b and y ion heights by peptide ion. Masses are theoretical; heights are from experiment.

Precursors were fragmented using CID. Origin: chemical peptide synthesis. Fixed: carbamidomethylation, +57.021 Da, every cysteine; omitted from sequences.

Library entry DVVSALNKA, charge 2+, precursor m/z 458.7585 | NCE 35
215.103:0.48 (b2)
218.150:0.03 (y2)
314.171:0.29 (b3)
332.193:0.08 (y3)
351.711:0.11 (y7²⁺)
401.203:0.12 (b4)
414.235:1.00 (b8²⁺)
445.277:0.17 (y4)
472.240:0.07 (b5)
516.314:0.07 (y5)
585.324:0.19 (b6)
603.346:0.53 (y6)
699.367:0.09 (b7)
702.414:0.62 (y7)
827.462:0.14 (b8)

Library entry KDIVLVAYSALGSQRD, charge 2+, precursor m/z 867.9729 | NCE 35
244.129:0.01 (b2)
290.146:0.01 (y2)
357.213:0.08 (b3)
418.204:0.03 (y3)
456.282:0.11 (b4)
495.287:0.01 (b9²⁺)
498.741:0.02 (y9²⁺)
505.237:0.12 (y4)
534.259:0.02 (y10²⁺)
562.258:0.44 (y5)
569.366:0.19 (b5)
587.348:0.03 (b11²⁺)
640.336:0.09 (y12²⁺)
659.374:0.02 (b13²⁺)
668.434:0.39 (b6)
675.342:0.24 (y6)
723.404:0.03 (b14²⁺)
739.471:0.34 (b7)
746.379:0.29 (y7)
801.454:0.64 (b15²⁺)
803.925:0.10 (y15²⁺)
833.411:0.50 (y8)
902.535:0.27 (b8)
989.567:0.16 (b9)
996.474:0.67 (y9)
1060.604:0.16 (b10)
1067.512:1.00 (y10)
1166.580:0.61 (y11)
1173.688:0.36 (b11)
1230.709:0.11 (b12)
1279.664:0.36 (y12)
1317.741:0.03 (b13)
1378.733:0.11 (y13)
1445.800:0.03 (b14)
1491.817:0.07 (y14)
1606.844:0.08 (y15)

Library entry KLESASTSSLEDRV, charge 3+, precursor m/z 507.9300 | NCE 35
274.187:0.03 (y2)
316.174:0.11 (y5²⁺)
359.690:0.11 (y6²⁺)
371.229:0.06 (b3)
389.214:0.26 (y3)
402.709:0.17 (b8²⁺)
446.225:0.14 (b9²⁺)
453.730:0.06 (y8²⁺)
458.261:0.17 (b4)
518.257:0.94 (y4)
529.298:0.06 (b5)
567.288:0.31 (b11²⁺)
616.330:0.03 (b6)
624.801:0.06 (b12²⁺)
631.341:0.29 (y5)
640.802:0.03 (y12²⁺)
697.344:0.03 (y13²⁺)
702.852:1.00 (b13²⁺)
717.378:0.09 (b7)
718.373:0.14 (y6)
804.410:0.11 (b8)
805.405:0.06 (y7)
891.442:0.09 (b9)

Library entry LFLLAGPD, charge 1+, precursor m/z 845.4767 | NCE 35
261.160:0.08 (b2)
288.119:0.06 (y3)
359.156:0.13 (y4)
374.244:0.22 (b3)
472.240:0.21 (y5)
487.328:0.12 (b4)
558.365:0.52 (b5)
585.324:0.16 (y6)
615.386:1.00 (b6)
712.439:0.05 (b7)

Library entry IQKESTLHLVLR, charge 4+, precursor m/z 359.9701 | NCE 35
242.150:0.11 (b2)
250.147:0.22 (b4²⁺)
288.203:0.28 (y2)
313.531:0.11 (y8³⁺)
319.211:0.17 (y5²⁺)
350.870:0.72 (b9³⁺)
375.753:0.11 (y6²⁺)
387.271:0.33 (y3)
399.243:0.72 (y10³⁺)
426.277:0.17 (y7²⁺)
441.930:1.00 (y11³⁺)
469.259:0.22 (b8²⁺)
469.793:0.33 (y8²⁺)
500.355:0.17 (y4)
525.801:0.11 (b9²⁺)
534.314:0.17 (y9²⁺)

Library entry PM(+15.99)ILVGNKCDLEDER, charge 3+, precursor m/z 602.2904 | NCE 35
175.119:0.04 (y1)
245.095:0.20 (b2)
304.162:0.69 (y2)
358.180:0.17 (b3)
419.188:0.06 (y3)
435.249:0.02 (b8²⁺)
468.690:0.10 (y7²⁺)
471.264:0.16 (b4)
515.265:0.06 (b9²⁺)
532.737:0.12 (y8²⁺)
548.231:0.14 (y4)
570.332:0.19 (b5)
572.778:0.14 (b10²⁺)
589.759:0.04 (y9²⁺)
618.270:0.28 (y10²⁺)
627.353:0.03 (b6)
629.320:0.04 (b11²⁺)
661.315:0.17 (y5)
667.804:0.36 (y11²⁺)
693.841:0.05 (b12²⁺)
724.346:0.46 (y12²⁺)
741.396:0.07 (b7)
751.355:1.00 (b13²⁺)
776.342:0.17 (y6)
780.888:0.97 (y13²⁺)
815.876:0.03 (b14²⁺)
854.406:0.16 (y14²⁺)
869.491:0.04 (b8)
936.373:0.19 (y7)
1029.522:0.02 (b9)
1064.468:0.01 (y8)
1144.549:0.04 (b10)
1235.532:0.02 (y10)
1257.633:0.05 (b11)

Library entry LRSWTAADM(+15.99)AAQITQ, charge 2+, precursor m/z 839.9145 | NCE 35
248.124:0.08 (y2)
270.192:0.02 (b2)
357.224:0.02 (b3)
361.208:0.07 (y3)
489.267:0.09 (y4)
543.304:0.08 (b4)
560.304:0.05 (y5)
595.785:0.03 (b11²⁺)
631.341:0.04 (y6)
644.352:0.11 (b5)
659.814:0.16 (b12²⁺)
715.389:0.13 (b6)
716.356:0.45 (b13²⁺)
766.880:1.00 (b14²⁺)
778.376:0.08 (y7)
783.372:0.02 (y14²⁺)
786.426:0.22 (b7)
893.403:0.07 (y8)
901.453:0.15 (b8)
964.440:0.07 (y9)
1035.478:0.07 (y10)
1048.488:0.10 (b9)
1119.525:0.16 (b10)
1136.525:0.07 (y11)
1190.562:0.31 (b11)
1318.621:0.30 (b12)
1322.604:0.01 (y12)
1409.637:0.05 (y13)
1431.705:0.52 (b13)
1532.753:0.09 (b14)

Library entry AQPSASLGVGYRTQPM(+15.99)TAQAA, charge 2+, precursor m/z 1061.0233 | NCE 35
655.341:0.03 (b7)
705.324:0.27 (y7)
712.362:0.02 (b8)
811.431:0.08 (b9)
833.382:0.02 (y8)
868.452:0.02 (b10)
869.433:0.01 (y17²⁺)
881.433:0.10 (b17²⁺)
916.952:0.15 (b18²⁺)
934.430:0.03 (y9)
961.475:1.00 (y19²⁺)
980.981:0.22 (b19²⁺)
1016.499:0.33 (b20²⁺)
1025.505:0.01 (y20²⁺)
1031.516:0.03 (b11)
1090.531:0.06 (y10)
1187.617:0.05 (b12)
1253.594:0.04 (y11)
1288.664:0.03 (b13)
1310.616:0.18 (y12)
1409.684:0.04 (y13)
1416.723:0.38 (b14)
1466.706:0.10 (y14)
1579.790:0.02 (y15)
1660.811:0.02 (b16)
1666.822:0.03 (y16)
1832.896:0.03 (b18)
1921.944:0.02 (y19)

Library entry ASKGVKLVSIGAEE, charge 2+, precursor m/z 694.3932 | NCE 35
277.103:0.10 (y2)
287.171:0.03 (b3)
342.724:0.01 (b7²⁺)
344.193:0.03 (b4)
348.140:0.03 (y3)
405.162:0.18 (y4)
443.261:0.22 (b5)
492.316:0.03 (b10²⁺)
518.246:0.19 (y5)
520.827:0.04 (b11²⁺)
556.345:0.15 (b12²⁺)
571.356:0.22 (b6)
605.278:0.53 (y6)
615.359:0.20 (y12²⁺)
620.867:0.99 (b13²⁺)
658.875:0.07 (y13²⁺)
684.440:0.06 (b7)
704.346:0.06 (y7)
783.509:1.00 (b8)
817.430:0.12 (y8)
870.541:0.25 (b9)
945.525:0.26 (y9)
983.625:0.72 (b10)
1040.646:0.22 (b11)
1044.594:0.06 (y10)
1101.615:0.28 (y11)
1111.683:0.43 (b12)
1240.726:0.04 (b13)